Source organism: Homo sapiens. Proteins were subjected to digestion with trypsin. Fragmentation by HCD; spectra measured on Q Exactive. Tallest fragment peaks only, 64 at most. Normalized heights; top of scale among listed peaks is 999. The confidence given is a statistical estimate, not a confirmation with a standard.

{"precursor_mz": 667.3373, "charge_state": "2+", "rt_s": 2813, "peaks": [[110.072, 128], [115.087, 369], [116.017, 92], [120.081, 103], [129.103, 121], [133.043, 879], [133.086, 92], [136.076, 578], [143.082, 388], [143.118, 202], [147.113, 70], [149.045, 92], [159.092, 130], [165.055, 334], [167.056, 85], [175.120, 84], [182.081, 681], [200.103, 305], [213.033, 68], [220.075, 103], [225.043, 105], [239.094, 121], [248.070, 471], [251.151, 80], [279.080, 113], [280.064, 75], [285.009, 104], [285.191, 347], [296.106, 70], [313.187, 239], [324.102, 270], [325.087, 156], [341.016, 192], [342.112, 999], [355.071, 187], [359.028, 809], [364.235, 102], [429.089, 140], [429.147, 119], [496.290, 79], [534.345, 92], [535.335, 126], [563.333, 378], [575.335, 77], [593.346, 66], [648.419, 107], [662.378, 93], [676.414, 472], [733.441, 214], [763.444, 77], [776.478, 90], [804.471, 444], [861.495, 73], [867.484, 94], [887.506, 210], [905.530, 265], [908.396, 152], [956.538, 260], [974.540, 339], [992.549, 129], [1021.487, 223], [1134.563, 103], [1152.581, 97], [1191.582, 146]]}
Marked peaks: 110.072 -> immonium H, 115.087 -> a2, 133.043 -> immonium C(cam), 136.076 -> immonium Y, 143.082 -> b2, 182.081 -> y1, 200.103 -> b3, 220.075 -> int(SC[Carbamidomethyl]-CO), 248.070 -> int(SC[Carbamidomethyl]), 251.151 -> int(IH), 285.191 -> a4, 313.187 -> b4, 324.102 -> y2-H2O, 342.112 -> y2, 364.235 -> int(IIH), 429.147 -> y3, 535.335 -> a6, 563.333 -> b6, 648.419 -> a7, 676.414 -> b7, 733.441 -> b8, 776.478 -> a9, 804.471 -> b9, 887.506 -> b10-H2O, 905.530 -> b10, 908.396 -> y8, 974.540 -> b11-H2O, 992.549 -> b11, 1021.487 -> y9, 1134.563 -> y10, 1152.581 -> b12, 1191.582 -> y11
First choice: AAGIIHLGATSC[Carbamidomethyl]Y, 0.99
Mods: carbamidomethylation on C12 | Chemical formula: C58H92N16O18S | Calculated monoisotopic mass: 1332.6496 Da | Backbone bonds with an ion: 11 of 12 | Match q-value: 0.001 | Taxon: Homo sapiens | Precursor neutral mass: 1332.660 Da | Specificity: one end was not made by the enzyme | Residues the ladder does not order: none